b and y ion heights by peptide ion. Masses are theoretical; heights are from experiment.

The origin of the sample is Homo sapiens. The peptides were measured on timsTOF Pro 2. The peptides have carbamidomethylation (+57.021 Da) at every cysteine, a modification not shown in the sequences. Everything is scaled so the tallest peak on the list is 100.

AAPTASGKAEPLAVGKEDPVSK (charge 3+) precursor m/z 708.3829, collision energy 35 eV
1368.737 14 = y13+
1321.711 19 = b15+
1239.694 7 = y12+
1165.621 16 = b13+
1094.584 3 = b12+
1029.557 7 = y10+
991.034 10 = y20++
989.018 7 = b21++
981.500 8 = b11+
958.520 11 = y9+
945.502 24 = b20++
942.507 23 = y19++
891.983 27 = y18++
884.447 40 = b10+
859.452 8 = y8+
856.465 18 = y17++
847.441 25 = b18++
812.949 23 = y16++
802.430 9 = y7+
784.438 32 = y15++
755.405 15 = b9+
720.391 31 = y14++
661.359 100 = b15++
632.848 15 = b14++
620.351 12 = y12++
583.314 27 = b13++
545.293 7 = y5+
499.251 12 = b6+
491.254 28 = b11++
479.764 24 = y9++
430.266 25 = y4+
430.230 8 = y8++
412.219 26 = b5+
401.719 24 = y7++
234.145 21 = y2+

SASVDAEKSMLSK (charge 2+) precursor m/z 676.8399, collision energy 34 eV
1194.604 68 = y11+
1119.535 18 = b11+
1107.571 23 = y10+
1008.503 75 = y9+
1006.451 71 = b10+
893.476 100 = y8+
822.439 45 = y7+
788.378 98 = b8+
693.396 71 = y6+
565.301 41 = y5+
478.269 96 = y4+
460.204 82 = b5+
234.145 88 = y2+

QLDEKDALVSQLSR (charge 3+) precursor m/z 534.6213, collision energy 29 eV
1116.637 14 = y10+
1012.531 14 = b9+
988.542 16 = y9+
913.463 14 = b8+
873.515 14 = y8+
802.478 7 = y7+
800.378 19 = b7+
737.399 18 = y13++
729.341 18 = b6+
714.372 16 = b13++
689.394 77 = y6+
680.857 25 = y12++
623.344 17 = y11++
590.326 100 = y5+
558.822 15 = y10++
550.285 14 = b10++
503.294 23 = y4+
486.219 15 = b4+
457.235 8 = b8++
400.693 21 = b7++
375.235 90 = y3+
357.177 16 = b3+
295.666 22 = y5++
262.151 18 = y2+

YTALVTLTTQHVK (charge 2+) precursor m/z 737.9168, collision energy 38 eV
1328.721 14 = b12+
1311.763 26 = y12+
1229.652 30 = b11+
1210.715 42 = y11+
1139.678 17 = y10+
1026.594 67 = y9+
927.526 75 = y8+
863.487 33 = b8+
826.478 53 = y7+
713.394 66 = y6+
649.356 32 = b6+
612.346 18 = y5+
548.308 55 = b5+
511.299 38 = y4+
449.239 100 = b4+
383.240 34 = y3+
336.155 95 = b3+
246.181 19 = y2+

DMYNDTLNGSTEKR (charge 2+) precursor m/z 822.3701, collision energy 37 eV
1234.602 59 = y11+
1120.559 59 = y10+
1005.532 71 = y9+
904.485 31 = y8+
791.401 100 = y7+
677.358 36 = y6+
620.336 76 = y5+
533.304 65 = y4+

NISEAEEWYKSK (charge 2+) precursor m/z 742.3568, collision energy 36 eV
1256.579 96 = y10+
1169.547 25 = y9+
1122.474 45 = b9+
1040.505 46 = y8+
969.468 38 = y7+
959.411 31 = b8+
840.425 14 = y6+
773.331 54 = b7+
711.382 44 = y5+
644.289 26 = b6+
525.303 79 = y4+
515.246 70 = b5+
444.209 51 = b4+
362.240 83 = y3+
234.145 100 = y2+
228.134 63 = b2+

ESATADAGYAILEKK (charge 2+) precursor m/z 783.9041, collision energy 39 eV
1350.726 22 = y13+
1279.689 39 = y12+
1178.642 35 = y11+
1163.558 21 = b12+
1107.604 34 = y10+
992.578 100 = y9+
937.390 41 = b10+
921.540 41 = y8+
864.519 44 = y7+
701.456 35 = y6+
646.268 44 = b7+
630.419 39 = y5+
575.231 74 = b6+
517.334 45 = y4+
404.250 44 = y3+
389.167 42 = b4+
288.119 8 = b3+

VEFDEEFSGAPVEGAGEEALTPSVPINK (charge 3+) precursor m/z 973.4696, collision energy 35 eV
1482.780 15 = y15+
1436.622 35 = b13+
1354.721 22 = y13+
1307.579 28 = b12+
1208.511 7 = b11+
1168.657 43 = y11+
1150.076 15 = y23++
1111.458 53 = b10+
1040.421 18 = b9+
1039.615 50 = y10+
983.399 39 = b8+
968.578 25 = y9+
968.505 13 = y20++
904.475 42 = y18++
896.367 6 = b7+
855.493 44 = y8+
806.415 29 = y16++
754.446 100 = y7+
749.299 29 = b6+
649.354 29 = y12++
620.256 24 = b5+
570.361 42 = y5+
471.293 76 = y4+
261.156 15 = y2+

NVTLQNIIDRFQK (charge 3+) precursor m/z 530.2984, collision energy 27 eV
1161.637 34 = y9+
1033.579 11 = y8+
806.452 28 = y6+
737.922 67 = y12++
693.368 54 = y5+
688.388 52 = y11++
637.864 100 = y10++
581.322 80 = y9++
578.341 44 = y4+

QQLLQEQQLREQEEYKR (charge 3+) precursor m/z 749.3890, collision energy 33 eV
1137.565 69 = y8+
1059.551 40 = y16++
996.511 35 = b8+
995.521 59 = y15++
981.464 27 = y7+
938.979 44 = y14++
882.437 100 = y13++
852.421 23 = y6+
818.408 56 = y12++
753.887 32 = y11++
689.857 45 = y10++
625.828 31 = y9++
611.351 18 = b5+
595.320 33 = y4+
569.286 16 = y8++

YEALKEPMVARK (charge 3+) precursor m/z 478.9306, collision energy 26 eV
958.550 32 = y8+
830.455 26 = y7+
734.372 29 = b6+
701.413 61 = y6+
644.840 46 = b11++
636.361 92 = y11++
605.329 18 = b5+
604.360 38 = y5+
571.839 100 = y10++
536.321 39 = y9++
479.779 48 = y8++
473.319 31 = y4+
374.251 41 = y3+
364.150 41 = b3+
351.210 65 = y6++
293.113 44 = b2+